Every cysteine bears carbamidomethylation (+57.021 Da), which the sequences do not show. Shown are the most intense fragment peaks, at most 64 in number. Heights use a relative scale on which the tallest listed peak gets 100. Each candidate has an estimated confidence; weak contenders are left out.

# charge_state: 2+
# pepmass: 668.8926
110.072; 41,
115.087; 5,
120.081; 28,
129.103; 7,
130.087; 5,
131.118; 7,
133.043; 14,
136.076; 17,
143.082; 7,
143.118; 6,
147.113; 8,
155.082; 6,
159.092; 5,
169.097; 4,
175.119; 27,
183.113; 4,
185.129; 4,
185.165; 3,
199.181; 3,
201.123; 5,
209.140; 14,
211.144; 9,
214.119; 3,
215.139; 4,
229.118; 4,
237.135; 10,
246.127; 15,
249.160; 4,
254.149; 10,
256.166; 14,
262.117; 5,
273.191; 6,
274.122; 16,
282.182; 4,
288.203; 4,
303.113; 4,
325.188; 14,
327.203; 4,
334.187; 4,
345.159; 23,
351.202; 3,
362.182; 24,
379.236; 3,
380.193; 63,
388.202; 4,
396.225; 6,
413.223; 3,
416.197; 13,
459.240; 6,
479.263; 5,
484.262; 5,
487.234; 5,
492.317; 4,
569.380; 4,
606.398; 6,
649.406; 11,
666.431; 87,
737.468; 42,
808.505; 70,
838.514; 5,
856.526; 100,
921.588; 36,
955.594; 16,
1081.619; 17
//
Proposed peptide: AALCLAAPPALLR, probability 99%
Molecular formula: C60H105N17O15S
Matched intensity: 43%
Neutral mass: 1335.771 Da
Ion assignments:
- y6, 666.431
- y8, 808.505
- y7, 737.468
- y9, 921.588
- y1, 175.119
- internal ALC, 345.159
- y10, 1081.619
- imm. C(cam), 133.043
- b3, 256.166
- b4, 416.197
- y6-NH3, 649.406
- b2, 143.082
- a2, 115.087
- y2, 288.203
- internal PAL, 282.182
- y5, 569.380
- a4, 388.202
- internal PPALL, 492.317
- internal PPAL, 379.236

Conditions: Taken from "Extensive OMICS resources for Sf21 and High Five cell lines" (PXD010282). The study's record names Spodoptera frugiperda and Trichoplusia ni. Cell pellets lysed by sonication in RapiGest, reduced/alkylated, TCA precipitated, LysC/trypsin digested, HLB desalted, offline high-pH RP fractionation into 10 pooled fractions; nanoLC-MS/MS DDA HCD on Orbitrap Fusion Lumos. The sample: strain: Sf21; material: cells; extract: tryptic peptides, high pH reversed-phase prefractionated; method: MaxQuant Andromeda peak list, HCD FTMS. Protease for the digest: trypsin. Peaks come from MaxQuant's processed lists, in which most multiply charged fragments are given as 1+.